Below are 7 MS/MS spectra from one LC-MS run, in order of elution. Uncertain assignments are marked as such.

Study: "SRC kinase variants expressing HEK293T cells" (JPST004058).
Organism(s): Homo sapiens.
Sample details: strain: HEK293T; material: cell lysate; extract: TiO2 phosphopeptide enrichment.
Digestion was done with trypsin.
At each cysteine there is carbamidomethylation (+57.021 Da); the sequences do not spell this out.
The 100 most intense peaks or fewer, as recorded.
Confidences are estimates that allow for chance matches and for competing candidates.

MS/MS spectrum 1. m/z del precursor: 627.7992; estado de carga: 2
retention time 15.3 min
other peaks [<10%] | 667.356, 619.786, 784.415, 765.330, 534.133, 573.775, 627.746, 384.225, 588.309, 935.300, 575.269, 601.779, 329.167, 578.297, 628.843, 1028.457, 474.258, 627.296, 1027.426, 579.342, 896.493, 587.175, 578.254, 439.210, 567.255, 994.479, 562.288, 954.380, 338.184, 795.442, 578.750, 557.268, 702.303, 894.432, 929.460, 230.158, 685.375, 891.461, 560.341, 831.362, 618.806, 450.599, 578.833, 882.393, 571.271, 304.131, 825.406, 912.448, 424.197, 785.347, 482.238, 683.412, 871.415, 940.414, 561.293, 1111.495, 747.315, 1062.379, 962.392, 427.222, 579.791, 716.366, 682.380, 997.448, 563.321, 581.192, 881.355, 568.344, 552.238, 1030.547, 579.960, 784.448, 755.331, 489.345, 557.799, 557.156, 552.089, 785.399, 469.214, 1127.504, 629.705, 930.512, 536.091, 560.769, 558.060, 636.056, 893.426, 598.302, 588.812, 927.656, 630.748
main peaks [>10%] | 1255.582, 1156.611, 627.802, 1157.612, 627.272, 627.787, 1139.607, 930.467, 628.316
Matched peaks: y4 (474.258), y8 (940.414), y9 (1027.426), b8 (882.393), y5-H2O (571.271), y7-H3PO4 (785.399), y9-H3PO4 (929.460), b6-H3PO4 (568.344), b8-H3PO4 (784.415), precursor-H2O++ (618.806), precursor++ (627.802)
Best hit: KVSGT[Phospho]LDTPEK, probability 75%; else KVS[Phospho]GTLDTPEK, probability 10%

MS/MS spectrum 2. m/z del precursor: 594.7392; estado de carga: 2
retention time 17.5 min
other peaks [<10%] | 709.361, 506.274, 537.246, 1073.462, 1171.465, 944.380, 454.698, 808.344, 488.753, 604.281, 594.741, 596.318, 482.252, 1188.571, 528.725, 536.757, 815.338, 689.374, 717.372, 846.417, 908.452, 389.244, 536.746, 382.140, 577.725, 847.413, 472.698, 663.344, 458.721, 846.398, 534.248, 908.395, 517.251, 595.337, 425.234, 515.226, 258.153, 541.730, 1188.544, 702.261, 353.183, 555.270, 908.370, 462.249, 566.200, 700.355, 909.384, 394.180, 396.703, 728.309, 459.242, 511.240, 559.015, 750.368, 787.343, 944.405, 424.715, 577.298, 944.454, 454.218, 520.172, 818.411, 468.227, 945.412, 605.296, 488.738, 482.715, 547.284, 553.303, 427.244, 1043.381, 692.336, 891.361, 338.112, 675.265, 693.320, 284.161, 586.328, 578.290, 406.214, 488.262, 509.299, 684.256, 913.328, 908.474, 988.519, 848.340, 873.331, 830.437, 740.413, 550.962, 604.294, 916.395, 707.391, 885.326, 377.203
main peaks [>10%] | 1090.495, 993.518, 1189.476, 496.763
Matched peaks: y3 (389.244), y7 (908.395), y7++ (454.698), y8++ (511.240), b3 (382.140), b7 (913.328), y6-H3PO4 (709.361), y7-NH3 (891.361), y8-H3PO4++ (462.249), b3-H3PO4 (284.161), b6-H3PO4 (702.261), b7-H3PO4 (815.338), b8-H3PO4 (944.380), b8-H3PO4++ (472.698), precursor++ (594.741)
Best hit: S[Phospho]LTNS[Phospho]HLEK, probability 90%

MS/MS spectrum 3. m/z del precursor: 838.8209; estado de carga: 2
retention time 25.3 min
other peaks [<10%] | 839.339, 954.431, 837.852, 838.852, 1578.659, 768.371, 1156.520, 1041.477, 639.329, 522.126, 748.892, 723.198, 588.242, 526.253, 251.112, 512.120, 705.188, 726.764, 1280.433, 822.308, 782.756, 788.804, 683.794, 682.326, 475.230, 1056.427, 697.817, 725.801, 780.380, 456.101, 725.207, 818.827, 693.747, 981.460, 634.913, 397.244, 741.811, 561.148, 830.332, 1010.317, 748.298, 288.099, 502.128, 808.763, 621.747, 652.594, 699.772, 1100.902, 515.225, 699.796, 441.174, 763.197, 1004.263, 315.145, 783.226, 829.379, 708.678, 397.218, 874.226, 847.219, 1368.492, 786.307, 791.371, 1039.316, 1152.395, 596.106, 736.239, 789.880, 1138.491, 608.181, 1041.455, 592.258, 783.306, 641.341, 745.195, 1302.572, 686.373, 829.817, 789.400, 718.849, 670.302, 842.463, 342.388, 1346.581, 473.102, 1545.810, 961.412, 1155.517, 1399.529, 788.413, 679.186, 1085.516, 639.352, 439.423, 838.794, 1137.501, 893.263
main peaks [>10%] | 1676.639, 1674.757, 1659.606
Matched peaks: y4 (526.253), y5 (639.329), y6 (768.371), y8 (954.431), y9 (1041.477), y10 (1155.517), y11++ (699.772), b3 (522.126), b5 (723.198), b10 (1280.433), y10-H2O (1137.501), y10-NH3 (1138.491), b5-H2O (705.188), b6-NH3 (763.197), precursor-H2O++ (829.817)
Best hit: YDY[Phospho]NSGEELESYK, probability 90%

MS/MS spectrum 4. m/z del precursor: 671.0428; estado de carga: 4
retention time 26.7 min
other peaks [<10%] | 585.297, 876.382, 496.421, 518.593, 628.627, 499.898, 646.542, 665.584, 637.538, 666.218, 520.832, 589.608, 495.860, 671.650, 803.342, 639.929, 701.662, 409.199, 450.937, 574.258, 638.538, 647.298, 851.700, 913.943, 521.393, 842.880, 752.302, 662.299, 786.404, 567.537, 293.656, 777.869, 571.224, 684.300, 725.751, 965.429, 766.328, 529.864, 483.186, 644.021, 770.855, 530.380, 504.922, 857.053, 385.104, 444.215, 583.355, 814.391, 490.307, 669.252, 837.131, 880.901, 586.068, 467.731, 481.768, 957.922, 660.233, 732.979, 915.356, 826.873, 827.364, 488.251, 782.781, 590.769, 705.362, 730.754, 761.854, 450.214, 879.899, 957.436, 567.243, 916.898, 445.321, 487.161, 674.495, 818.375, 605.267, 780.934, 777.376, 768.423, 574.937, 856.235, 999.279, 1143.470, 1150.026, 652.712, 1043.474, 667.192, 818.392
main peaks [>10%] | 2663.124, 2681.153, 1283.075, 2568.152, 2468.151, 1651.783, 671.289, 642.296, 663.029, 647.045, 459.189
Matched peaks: y4 (488.251), y5 (585.297), y6 (752.302), y7 (915.356), y9++ (571.224), y17+++ (732.979), y20+++ (851.700), b12++ (770.855), b14+++ (589.608), b15++ (965.429), y7-H3PO4++ (409.199), y9-H3PO4 (1043.474), b5-NH3 (605.267), b12-H2O++ (761.854), precursor-H3PO4++++ (646.542), precursor (2681.153)
Best hit: QQDLHLES[Phospho]PQRQPEYS[Phospho]PESPR, probability 90%

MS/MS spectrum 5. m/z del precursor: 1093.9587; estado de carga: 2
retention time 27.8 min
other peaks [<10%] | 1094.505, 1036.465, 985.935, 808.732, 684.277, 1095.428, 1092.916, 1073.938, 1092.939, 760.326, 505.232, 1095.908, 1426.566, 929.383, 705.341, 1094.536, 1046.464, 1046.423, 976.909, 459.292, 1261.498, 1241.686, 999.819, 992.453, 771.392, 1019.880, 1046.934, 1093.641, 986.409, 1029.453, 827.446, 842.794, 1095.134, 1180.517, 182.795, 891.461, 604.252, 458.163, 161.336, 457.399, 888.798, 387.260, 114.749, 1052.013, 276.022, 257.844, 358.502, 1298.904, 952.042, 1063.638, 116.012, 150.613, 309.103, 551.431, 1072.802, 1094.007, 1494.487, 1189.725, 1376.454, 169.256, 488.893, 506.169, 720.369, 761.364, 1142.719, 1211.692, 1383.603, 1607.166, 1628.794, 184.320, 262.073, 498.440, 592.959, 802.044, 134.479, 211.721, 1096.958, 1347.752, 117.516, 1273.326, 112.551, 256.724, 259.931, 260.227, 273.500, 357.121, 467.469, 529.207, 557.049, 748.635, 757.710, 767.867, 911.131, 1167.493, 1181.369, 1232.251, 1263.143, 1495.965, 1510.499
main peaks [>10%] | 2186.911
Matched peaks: y5 (505.232), y7 (705.341), y19++ (985.935), y19-H2O++ (976.909), precursor (2186.911)
Best hit: SEPSGEINIDS[Phospho]SGETVGSGER, probability 25%; else SEPSGEINIDSS[Phospho]GETVGSGER, probability 25%

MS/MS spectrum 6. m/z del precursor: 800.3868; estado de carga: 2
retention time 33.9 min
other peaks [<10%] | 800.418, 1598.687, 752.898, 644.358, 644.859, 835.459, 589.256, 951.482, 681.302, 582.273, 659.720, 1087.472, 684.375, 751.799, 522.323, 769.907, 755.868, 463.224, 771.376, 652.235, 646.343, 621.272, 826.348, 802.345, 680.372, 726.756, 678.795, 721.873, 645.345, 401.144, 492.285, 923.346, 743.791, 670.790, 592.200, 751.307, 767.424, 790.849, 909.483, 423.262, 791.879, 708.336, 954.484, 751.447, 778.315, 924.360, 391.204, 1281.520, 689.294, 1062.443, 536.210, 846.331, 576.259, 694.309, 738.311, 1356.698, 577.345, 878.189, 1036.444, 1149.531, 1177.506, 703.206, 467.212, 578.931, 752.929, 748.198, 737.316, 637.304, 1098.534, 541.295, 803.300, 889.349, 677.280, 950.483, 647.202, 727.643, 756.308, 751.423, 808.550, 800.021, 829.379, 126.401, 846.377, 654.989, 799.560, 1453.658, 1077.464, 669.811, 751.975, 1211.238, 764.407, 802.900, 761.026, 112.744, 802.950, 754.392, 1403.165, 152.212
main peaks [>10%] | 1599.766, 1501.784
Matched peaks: y3 (423.262), y4 (522.323), y7 (835.459), y8 (950.483), b11 (1177.506), b11++ (589.256), b12++ (670.790), b13 (1453.658), b8-H3PO4 (764.407), precursor-NH3++ (791.879), precursor (1599.766)
Best hit: SGS[Phospho]PKLDPSEVYLK, probability 30%; else S[Phospho]GSPKLDPSEVYLK, probability 30%

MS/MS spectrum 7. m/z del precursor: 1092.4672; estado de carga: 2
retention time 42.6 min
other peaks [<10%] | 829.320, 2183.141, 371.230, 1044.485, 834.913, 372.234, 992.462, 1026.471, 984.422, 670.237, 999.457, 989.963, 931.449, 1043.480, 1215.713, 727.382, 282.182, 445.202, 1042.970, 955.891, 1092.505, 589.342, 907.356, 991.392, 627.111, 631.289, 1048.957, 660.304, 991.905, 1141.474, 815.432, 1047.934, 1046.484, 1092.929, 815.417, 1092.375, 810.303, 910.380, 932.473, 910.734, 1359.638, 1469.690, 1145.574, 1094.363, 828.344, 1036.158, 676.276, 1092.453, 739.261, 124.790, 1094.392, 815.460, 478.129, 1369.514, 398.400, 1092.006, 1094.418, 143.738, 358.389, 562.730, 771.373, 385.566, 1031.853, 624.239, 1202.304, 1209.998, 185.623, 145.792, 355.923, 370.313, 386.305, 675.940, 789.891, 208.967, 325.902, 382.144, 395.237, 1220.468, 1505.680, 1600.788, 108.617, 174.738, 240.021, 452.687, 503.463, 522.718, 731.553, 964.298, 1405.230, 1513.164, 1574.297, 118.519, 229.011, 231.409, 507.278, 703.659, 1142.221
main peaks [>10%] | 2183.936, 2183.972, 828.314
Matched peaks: y4 (371.230), y6 (589.342), y8 (815.432), y19++ (984.422), b6 (670.237), b8 (828.314), b13 (1369.514), b17++ (907.356), b18++ (955.891), b19++ (991.392), b20++ (1047.934), b7-H2O (739.261), b8-H2O (810.303), precursor (2183.936), b8 iso1 (829.320)
Best hit: TDKS[Phospho]SASAPDVDDPEAFPALA, probability 45%; else TDKSS[Phospho]ASAPDVDDPEAFPALA, probability 25%; else T[Phospho]DKSSASAPDVDDPEAFPALA, probability 15%